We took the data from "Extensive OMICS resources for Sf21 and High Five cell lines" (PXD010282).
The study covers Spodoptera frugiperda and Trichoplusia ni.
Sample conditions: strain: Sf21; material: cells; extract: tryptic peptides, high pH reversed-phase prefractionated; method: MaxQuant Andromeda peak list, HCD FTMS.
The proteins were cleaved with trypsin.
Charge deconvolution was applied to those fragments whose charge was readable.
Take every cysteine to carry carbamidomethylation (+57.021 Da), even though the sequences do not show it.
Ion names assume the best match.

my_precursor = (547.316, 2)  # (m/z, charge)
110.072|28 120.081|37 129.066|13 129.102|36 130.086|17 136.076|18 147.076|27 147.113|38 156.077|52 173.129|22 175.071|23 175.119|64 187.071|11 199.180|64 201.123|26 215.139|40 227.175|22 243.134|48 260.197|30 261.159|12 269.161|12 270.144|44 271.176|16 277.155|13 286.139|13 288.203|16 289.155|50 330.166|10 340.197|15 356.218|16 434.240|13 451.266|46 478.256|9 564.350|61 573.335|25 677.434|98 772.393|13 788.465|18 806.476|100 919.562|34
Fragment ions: y_6 (806.476), y_5 (677.434), internal-LL-CO (199.180), y_1 (175.119), y_4 (564.350), internal-LE (243.134), y_3 (451.266), b_3-H2O (270.144), internal-LE-CO (215.139), y_7 (919.562), a_2 (147.076), internal-SL (201.123), b_2 (175.071), internal-SL-CO (173.129), internal-LL (227.175), imm. Y (136.076), y_6-H2O (788.465), y_2 (288.203), internal-LEL (356.218), y_2-NH3 (271.176), internal-LY (277.155), y_3-NH3 (434.240), internal-SLE (330.166)
Candidate: SSLELLYLR
Confidence in the match: confident, 99%
Bonds covered: 7 of 8 | Observed mass: 1092.617 Da | Order taken from the database: none